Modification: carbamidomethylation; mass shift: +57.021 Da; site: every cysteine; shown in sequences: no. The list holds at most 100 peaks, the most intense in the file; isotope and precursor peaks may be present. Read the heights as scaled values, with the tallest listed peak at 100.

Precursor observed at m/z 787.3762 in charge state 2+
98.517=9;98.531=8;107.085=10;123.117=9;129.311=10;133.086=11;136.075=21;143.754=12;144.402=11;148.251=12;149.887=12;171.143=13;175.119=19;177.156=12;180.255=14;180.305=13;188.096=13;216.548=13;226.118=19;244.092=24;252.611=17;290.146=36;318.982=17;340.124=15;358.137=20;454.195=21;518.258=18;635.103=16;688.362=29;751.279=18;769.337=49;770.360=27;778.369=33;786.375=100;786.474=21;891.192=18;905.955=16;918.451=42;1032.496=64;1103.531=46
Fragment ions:
ion	m/z
y9	1032.50
y10	1103.53
y8	918.45
y2	290.15
precursor-H2O++	778.37
y6	688.36
b2	244.09
b4-NH3	454.20
b3	358.14
y1	175.12
y4	518.26
b3-H2O	340.12
Call: QDNLANTEAVLDDR
Probability correct: 99%
Molecular formula: C63H104N20O27; Precursor error: -0.1 ppm; Cleavages seen: 9 of 13; Neutral mass: 1572.738 Da; Order not fixed by the main ion series: Q1-D2, T7-E8, A9-V10, L11-D12

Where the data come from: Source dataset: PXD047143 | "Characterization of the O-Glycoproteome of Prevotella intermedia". The sample comes from Prevotella intermedia ATCC 25611 = DSM 20706. Conditions of this sample: strain: ATCC 25611. The digest was prepared with trypsin. Spectrometer: Orbitrap Fusion Lumos.